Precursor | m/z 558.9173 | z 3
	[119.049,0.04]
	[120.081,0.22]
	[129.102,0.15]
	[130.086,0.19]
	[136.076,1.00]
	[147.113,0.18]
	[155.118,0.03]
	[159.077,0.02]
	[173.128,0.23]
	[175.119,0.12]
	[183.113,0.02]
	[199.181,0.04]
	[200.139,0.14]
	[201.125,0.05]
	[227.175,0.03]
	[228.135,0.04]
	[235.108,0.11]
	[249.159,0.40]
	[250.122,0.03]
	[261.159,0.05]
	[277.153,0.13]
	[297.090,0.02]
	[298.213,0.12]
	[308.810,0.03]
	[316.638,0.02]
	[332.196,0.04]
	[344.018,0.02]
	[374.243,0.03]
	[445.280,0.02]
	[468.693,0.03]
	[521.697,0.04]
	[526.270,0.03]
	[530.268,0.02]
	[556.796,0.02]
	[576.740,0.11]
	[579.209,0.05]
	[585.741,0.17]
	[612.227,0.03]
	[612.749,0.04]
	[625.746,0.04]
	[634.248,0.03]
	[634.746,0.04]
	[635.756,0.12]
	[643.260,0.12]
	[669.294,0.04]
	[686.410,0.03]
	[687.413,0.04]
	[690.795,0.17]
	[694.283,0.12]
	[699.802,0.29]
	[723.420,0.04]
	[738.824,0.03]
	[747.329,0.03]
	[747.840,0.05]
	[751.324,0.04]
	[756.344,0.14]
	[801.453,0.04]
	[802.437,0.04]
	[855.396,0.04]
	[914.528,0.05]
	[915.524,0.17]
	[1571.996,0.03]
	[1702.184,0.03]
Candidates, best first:
* YLIDYAGMESSFLK with a calcium ion in place of two protons (+37.947 Da) (unlocalised): uncertain
Explained peaks:
120.08 immonium F
129.10 y1-H2O+
130.09 y1-NH3+
136.08 immonium Y
147.11 y1+
199.18 int LI-CO
227.18 int LI
235.11 int YA
249.16 a2+
261.16 int FL
277.15 b2+
468.69 y8++
576.74 y10-H2O++
585.74 y10++
634.25 y11-H2O++
634.75 y11-NH3++
643.26 y11++
690.80 y12-H2O++
699.80 y12++
747.33 y13-H2O++
747.84 y13-NH3++
756.34 y13++

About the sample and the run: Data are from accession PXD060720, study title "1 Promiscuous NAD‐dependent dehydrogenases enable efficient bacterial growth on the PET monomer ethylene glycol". The sample was sourced from Paracoccus denitrificans SD1. Proteolysis was carried out with trypsin. MS2 spectra: HCD, acquired on Orbitrap Exploris 480.